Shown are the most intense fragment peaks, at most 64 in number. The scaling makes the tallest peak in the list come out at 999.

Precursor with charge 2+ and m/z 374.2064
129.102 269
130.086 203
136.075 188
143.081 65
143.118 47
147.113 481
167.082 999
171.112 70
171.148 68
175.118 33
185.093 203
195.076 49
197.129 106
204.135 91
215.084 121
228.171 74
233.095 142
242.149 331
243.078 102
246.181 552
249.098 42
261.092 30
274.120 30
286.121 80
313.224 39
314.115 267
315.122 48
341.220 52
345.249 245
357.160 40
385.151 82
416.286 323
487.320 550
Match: EMAAVVK
Reliability: secure, 99%
Bonds covered: 5 of 6
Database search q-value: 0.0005
Taxon: Rattus norvegicus
Neutral mass: 746.398 Da
Order not shown by the fragments: E1-M2
Marked peaks:
  147.113 y1
  246.181 y2
  345.249 y3
  416.286 y4
  487.320 y5
  261.092 b2
  129.102 y1-H2O
  130.086 y1-NH3
  228.171 y2-H2O
  243.078 b2-H2O
  314.115 b3-H2O
  385.151 b4-H2O
  233.095 a2
  143.081 internal AA
  143.118 internal AV-CO
  171.112 internal AV
  242.149 internal AAV
  274.120 internal MAA
  341.220 internal AAVV

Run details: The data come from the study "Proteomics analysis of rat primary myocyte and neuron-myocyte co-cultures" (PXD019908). Derived from Rattus norvegicus. Digest: trypsin. Instrument of acquisition: Q Exactive.